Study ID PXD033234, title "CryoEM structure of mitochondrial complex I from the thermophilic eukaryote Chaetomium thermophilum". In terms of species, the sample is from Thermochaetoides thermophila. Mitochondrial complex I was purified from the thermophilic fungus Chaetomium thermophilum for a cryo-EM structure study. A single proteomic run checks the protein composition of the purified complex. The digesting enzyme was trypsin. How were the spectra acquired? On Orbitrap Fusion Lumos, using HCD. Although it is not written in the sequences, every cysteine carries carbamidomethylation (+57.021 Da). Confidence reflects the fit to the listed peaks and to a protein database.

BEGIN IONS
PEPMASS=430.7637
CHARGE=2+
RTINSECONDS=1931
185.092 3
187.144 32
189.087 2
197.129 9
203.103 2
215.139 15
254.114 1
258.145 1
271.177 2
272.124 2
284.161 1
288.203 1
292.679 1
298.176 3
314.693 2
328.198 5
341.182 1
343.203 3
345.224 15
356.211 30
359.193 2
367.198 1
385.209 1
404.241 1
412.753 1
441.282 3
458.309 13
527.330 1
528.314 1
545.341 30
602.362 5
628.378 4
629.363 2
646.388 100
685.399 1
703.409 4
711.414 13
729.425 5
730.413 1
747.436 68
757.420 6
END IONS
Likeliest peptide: ITTSLGLR
Conf.: very strong
Precursor error: +0.2 ppm; Intensity explained: 82%; Bonds covered: 6 of 7; Precursor neutral mass: 859.513 Da; Order taken from the database: L7-R8
Explained peaks: 646.39 = y6; 747.44 = y7; 187.14 = a2; 545.34 = y5; 345.22 = y3; 215.14 = b2; 458.31 = y4; 197.13 = b2-H2O; 328.20 = y3-NH3; 729.43 = y7-H2O; 628.38 = y6-H2O; 298.18 = b3-H2O; 441.28 = y4-NH3; 185.09 = TT-H2O internal; 629.36 = y6-NH3; 314.69 = y6-H2O++; 271.18 = y2-NH3; 359.19 = TSLG internal; 203.10 = TT internal; 189.09 = TS internal; 527.33 = y5-H2O; 385.21 = b4-H2O; 730.41 = y7-NH3; 288.20 = y2; 528.31 = y5-NH3; 258.15 = SLG internal